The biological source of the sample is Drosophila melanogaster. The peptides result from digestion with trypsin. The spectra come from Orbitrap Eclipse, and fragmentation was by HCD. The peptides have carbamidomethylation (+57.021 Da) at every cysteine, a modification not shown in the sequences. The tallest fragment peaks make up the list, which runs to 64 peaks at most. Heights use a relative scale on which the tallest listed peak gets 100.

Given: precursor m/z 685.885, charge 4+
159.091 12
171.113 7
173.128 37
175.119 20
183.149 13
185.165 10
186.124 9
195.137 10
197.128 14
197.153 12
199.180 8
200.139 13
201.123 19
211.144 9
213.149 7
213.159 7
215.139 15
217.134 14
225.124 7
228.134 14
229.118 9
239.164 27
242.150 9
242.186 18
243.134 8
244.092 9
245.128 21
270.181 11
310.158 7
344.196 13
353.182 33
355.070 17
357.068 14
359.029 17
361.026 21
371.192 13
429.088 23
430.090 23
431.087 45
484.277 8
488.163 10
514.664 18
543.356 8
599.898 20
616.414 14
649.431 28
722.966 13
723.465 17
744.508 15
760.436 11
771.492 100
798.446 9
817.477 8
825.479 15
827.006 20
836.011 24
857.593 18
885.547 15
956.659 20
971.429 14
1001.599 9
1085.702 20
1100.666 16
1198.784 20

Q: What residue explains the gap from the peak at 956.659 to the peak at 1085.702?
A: The gap equals 129.043 and corresponds to glutamate (E), which has a residue mass of 129.043.

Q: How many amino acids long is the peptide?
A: 23 residues.

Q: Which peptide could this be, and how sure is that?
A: ELQINEDEVEPFVIEVLKTKLVR
Assignment confidence: 99%

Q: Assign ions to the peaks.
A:
175.12  y1
616.41  y5
744.51  y6
857.59  y7
956.66  y8
1085.70  y9
543.36  y9++
1198.78  y10
599.90  y10++
649.43  y11++
722.97  y12++
771.49  y13++
514.66  y13+++
836.01  y14++
885.55  y15++
243.13  b2
371.19  b3
484.28  b4
971.43  b8
827.01  y14-H2O++
225.12  b2-H2O
353.18  b3-H2O
215.14  a2
185.17  internal VI-CO
200.14  internal IN-CO
201.12  internal EV-CO
213.16  internal VI
217.13  internal PF-CO
228.13  internal IN
229.12  internal EV
242.15  internal LQ
242.19  internal LK
244.09  internal NE
245.13  internal PF
344.20  internal PFV
488.16  internal NEDE
723.47  y12++ isotope

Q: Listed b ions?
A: b2, b3, b4 and b8.

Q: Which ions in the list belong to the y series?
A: y1, y5, y6, y7, y8, y9, y10, y11, y12, y13, y14 and y15.